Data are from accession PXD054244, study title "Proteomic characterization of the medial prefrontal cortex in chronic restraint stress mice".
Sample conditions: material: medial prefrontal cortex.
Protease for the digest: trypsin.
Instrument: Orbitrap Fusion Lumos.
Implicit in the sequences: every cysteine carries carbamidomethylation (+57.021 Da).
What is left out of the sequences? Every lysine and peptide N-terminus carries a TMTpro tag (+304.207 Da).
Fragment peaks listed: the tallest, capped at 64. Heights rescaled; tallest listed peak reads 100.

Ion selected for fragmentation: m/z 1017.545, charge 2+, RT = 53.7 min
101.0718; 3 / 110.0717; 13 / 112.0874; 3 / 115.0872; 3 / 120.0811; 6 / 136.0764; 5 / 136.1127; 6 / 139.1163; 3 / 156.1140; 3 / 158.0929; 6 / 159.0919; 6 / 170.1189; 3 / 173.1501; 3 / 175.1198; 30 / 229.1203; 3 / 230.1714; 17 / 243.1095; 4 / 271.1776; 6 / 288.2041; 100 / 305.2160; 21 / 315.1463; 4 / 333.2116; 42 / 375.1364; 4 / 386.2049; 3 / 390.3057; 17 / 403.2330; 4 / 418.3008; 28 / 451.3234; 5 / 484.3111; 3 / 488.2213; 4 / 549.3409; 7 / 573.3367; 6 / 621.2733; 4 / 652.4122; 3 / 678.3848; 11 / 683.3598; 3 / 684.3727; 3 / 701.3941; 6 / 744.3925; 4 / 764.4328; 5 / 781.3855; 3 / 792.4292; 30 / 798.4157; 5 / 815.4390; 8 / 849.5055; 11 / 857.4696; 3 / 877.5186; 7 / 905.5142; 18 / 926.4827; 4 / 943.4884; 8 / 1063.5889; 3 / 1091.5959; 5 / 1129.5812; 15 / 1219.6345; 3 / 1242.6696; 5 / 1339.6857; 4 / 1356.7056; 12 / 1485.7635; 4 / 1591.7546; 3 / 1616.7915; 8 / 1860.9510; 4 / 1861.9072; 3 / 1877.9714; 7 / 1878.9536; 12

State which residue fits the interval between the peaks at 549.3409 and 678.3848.
A gap of 129.0439 fits glutamate (E), residue mass 129.0426.

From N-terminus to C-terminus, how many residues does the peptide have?
The peptide has 14 residues.

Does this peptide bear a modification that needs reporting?
None to report.

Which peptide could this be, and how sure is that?
IMENIWQNQGLDLR
Confidence: 0.99

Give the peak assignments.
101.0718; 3 [imm Q] / 110.0717; 13 [unassigned] / 112.0874; 3 [imm R-NH3] / 115.0872; 3 [unassigned] / 120.0811; 6 [unassigned] / 136.0764; 5 [unassigned] / 136.1127; 6 [unassigned] / 139.1163; 3 [unassigned] / 156.1140; 3 [unassigned] / 158.0929; 6 [y1-NH3] / 159.0919; 6 [imm W] / 170.1189; 3 [unassigned] / 173.1501; 3 [unassigned] / 175.1198; 30 [y1] / 229.1203; 3 [int LD] / 230.1714; 17 [unassigned] / 243.1095; 4 [int QN] / 271.1776; 6 [y2-NH3] / 288.2041; 100 [y2] / 305.2160; 21 [tag ion] / 315.1463; 4 [int WQ] / 333.2116; 42 [unassigned] / 375.1364; 4 [int MEN] / 386.2049; 3 [y3-NH3] / 390.3057; 17 [a1] / 403.2330; 4 [y3] / 418.3008; 28 [b1] / 451.3234; 5 [unassigned] / 484.3111; 3 [unassigned] / 488.2213; 4 [int MENI] / 549.3409; 7 [b2] / 573.3367; 6 [y5] / 621.2733; 4 [unassigned] / 652.4122; 3 [unassigned] / 678.3848; 11 [b3] / 683.3598; 3 [unassigned] / 684.3727; 3 [y6-NH3] / 701.3941; 6 [y6] / 744.3925; 4 [unassigned] / 764.4328; 5 [a4] / 781.3855; 3 [unassigned] / 792.4292; 30 [b4] / 798.4157; 5 [y7-NH3] / 815.4390; 8 [y7] / 849.5055; 11 [unassigned] / 857.4696; 3 [unassigned] / 877.5186; 7 [a5] / 905.5142; 18 [b5] / 926.4827; 4 [y8-NH3] / 943.4884; 8 [y8] / 1063.5889; 3 [unassigned] / 1091.5959; 5 [b6] / 1129.5812; 15 [y9] / 1219.6345; 3 [unassigned] / 1242.6696; 5 [y10] / 1339.6857; 4 [y11-NH3] / 1356.7056; 12 [y11] / 1485.7635; 4 [y12] / 1591.7546; 3 [unassigned] / 1616.7915; 8 [y13] / 1860.9510; 4 [unassigned] / 1861.9072; 3 [unassigned] / 1877.9714; 7 [unassigned] / 1878.9536; 12 [unassigned]

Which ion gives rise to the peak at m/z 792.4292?
It is b4 at m/z 792.4292: the first 4 residues (IMEN), charge 1+.